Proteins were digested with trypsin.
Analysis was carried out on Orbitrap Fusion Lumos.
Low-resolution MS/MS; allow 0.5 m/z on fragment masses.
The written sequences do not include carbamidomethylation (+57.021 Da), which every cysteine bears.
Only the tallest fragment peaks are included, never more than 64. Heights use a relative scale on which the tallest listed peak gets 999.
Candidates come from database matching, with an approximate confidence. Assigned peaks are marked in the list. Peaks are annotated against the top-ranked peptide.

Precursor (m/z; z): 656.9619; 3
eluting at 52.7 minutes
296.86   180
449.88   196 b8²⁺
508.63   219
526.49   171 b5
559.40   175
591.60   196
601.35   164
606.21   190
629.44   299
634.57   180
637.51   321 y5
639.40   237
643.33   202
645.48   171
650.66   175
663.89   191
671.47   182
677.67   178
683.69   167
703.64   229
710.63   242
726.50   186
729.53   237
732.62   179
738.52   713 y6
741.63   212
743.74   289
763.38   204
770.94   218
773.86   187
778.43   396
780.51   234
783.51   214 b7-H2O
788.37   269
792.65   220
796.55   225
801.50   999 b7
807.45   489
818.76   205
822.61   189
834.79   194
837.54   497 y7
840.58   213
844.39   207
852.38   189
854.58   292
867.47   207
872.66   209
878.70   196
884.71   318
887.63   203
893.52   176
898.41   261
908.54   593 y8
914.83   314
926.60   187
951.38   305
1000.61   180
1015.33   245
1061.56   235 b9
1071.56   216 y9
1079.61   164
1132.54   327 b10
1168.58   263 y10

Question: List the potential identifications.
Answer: RPSANCDPYAVTEAMMR
Confidence: 0.99

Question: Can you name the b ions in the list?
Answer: b5, b7, b8, b9 and b10.